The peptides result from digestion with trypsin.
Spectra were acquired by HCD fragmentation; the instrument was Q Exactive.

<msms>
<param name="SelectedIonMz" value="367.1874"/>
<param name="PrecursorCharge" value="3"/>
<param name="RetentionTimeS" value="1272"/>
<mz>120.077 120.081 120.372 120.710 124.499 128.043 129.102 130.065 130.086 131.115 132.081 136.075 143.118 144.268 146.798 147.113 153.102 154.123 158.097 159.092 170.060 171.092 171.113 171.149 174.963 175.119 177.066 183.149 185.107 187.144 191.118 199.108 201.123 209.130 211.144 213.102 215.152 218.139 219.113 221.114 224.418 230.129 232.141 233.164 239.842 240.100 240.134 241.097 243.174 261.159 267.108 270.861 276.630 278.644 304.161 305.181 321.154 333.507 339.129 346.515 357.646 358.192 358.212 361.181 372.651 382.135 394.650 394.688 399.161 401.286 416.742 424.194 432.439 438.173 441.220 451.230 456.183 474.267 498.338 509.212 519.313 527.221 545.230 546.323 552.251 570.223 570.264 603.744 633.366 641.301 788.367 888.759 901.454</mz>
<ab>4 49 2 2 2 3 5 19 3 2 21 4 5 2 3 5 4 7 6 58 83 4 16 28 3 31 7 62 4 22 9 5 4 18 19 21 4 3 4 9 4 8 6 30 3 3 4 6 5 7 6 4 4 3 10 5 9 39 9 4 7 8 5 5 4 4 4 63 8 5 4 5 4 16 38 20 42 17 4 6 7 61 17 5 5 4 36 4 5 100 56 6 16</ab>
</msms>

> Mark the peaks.
y1 +R 175.119, y2 +E 304.161, y3 +H 441.220, y3^2 221.114, y4 +E 570.264, y5 +A 641.301, y5^2 321.154, y6 +F 788.367, y6^2 394.688, y7 +L 901.454, y7^2 451.230, y8^3 +P 333.507, b2 +TP 199.108, y3-17 424.194, y4-18 552.251, y4-18^2 276.630, a2 171.113, precursor-18^3 361.181, int(PLF) 358.212, immonium F 120.081

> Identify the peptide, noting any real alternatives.
1) TPLFAEHER (confidence 0.90)